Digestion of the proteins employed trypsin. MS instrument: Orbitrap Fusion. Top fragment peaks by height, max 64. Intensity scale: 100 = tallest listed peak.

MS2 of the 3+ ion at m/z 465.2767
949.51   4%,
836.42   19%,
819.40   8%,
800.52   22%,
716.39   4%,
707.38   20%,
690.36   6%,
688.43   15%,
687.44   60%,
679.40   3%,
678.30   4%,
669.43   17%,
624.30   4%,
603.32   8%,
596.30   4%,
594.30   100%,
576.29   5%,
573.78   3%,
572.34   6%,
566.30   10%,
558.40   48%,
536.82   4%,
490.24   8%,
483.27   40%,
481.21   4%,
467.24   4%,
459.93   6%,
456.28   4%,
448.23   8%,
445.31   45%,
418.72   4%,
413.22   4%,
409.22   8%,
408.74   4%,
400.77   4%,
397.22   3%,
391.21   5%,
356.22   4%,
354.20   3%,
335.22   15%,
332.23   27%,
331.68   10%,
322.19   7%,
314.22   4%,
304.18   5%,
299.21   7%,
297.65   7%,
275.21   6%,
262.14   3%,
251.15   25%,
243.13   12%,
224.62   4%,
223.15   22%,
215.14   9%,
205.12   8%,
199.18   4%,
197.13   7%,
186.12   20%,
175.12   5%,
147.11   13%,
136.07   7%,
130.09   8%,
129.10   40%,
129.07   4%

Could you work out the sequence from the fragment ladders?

The precursor's neutral mass is 1392.808 Da, given m/z 465.2767 and charge 3+.

The y-ion series, read from the C-terminus, with a start of 19.018 (water plus a proton):
y1 147.11: +128.09 = K
y2 275.21: +128.10 = K
y3 332.23: +57.02 = G
y4 445.31: +113.08 = L/I
y5 558.40: +113.09 = L/I
y6 687.44: +129.04 = E
y7 800.52: +113.08 = L/I
From the final y ion to the whole peptide (MH+): 593.30 = a gap of unknown composition

Stepping through the b ions from the N-terminus, beginning from a proton (1.007):
b2 251.15: +250.14 = a gap, perhaps H + L/I
b3 322.19: +71.04 = A
b4 409.22: +87.03 = S
b6 594.30: +185.08 = a gap, perhaps A + N, or G + Q
b7 707.38: +113.08 = L/I
b8 836.42: +129.04 = E
b9 949.51: +113.09 = L/I

Partial sequence: [250.14 Da]AS[185.08 Da]LELLGKK. Any L could be I.

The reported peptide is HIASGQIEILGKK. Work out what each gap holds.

- HI: calculated 250.143, observed 250.14
- GQ: calculated 185.080, observed 185.08
Peptide mass: 1392.809 Da (calculated).

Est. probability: 0.99
Interpreted peaks: {"y1": 147.11, "y2": 275.21, "y3": 332.23, "y4": 445.31, "y5": 558.40, "y6": 687.44, "y7": 800.52, "y7++": 400.77, "y10++": 536.82, "y11++": 572.34, "b2": 251.15, "b3": 322.19, "b4": 409.22, "b6": 594.30, "b6++": 297.65, "b7": 707.38, "b7++": 354.20, "b8": 836.42, "b8++": 418.72, "b9": 949.51, "y1-H2O": 129.10, "y1-NH3": 130.09, "y3-H2O": 314.22, "y6-H2O": 669.43, "y6-H2O++": 335.22, "y8-NH3++": 456.28, "b3-H2O": 304.18, "b4-H2O": 391.21, "b5-H2O": 448.23, "b5-H2O++": 224.62, "b6-H2O": 576.29, "b8-NH3": 819.40, "a2": 223.15, "a6": 566.30, "internal GK": 186.12, "internal IE-CO": 215.14, "internal IE": 243.13, "internal LGK": 299.21, "internal IEI": 356.22}